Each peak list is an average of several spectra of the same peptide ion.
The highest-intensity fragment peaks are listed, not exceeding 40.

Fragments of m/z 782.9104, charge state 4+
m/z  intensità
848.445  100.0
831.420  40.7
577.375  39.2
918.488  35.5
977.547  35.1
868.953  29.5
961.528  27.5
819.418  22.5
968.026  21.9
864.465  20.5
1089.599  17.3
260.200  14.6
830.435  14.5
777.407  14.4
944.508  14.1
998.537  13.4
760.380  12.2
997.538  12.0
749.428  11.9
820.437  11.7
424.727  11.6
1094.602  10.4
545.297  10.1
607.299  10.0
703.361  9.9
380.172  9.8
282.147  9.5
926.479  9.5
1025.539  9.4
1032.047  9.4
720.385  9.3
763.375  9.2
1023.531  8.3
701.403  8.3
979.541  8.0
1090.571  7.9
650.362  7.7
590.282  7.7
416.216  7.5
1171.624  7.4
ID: QNHINLGAIQVVVLDEADRM[Carbamidomethyl]YDLGFIK
Chance of being right: 0.40
Close rivals: QNHINLGAIQVVVLDEADRMYD[Carbamidomethyl]LGFIK [0.40]
Matched peaks under the best match: 260.200 -> y2, 380.172 -> b3, 416.216 -> b8-NH3++, 424.727 -> b8++, 545.297 -> b10++, 577.375 -> y5, 607.299 -> b5, 703.361 -> b6-NH3, 720.385 -> b6, 760.380 -> b7-NH3, 777.407 -> b7, 830.435 -> b8-H2O, 831.420 -> b8-NH3, 848.445 -> b8, 944.508 -> b9-NH3, 961.528 -> b9, 1089.599 -> b10, 1171.624 -> b11-NH3

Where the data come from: The origin of the sample is Escherichia coli. Fragmentation by HCD.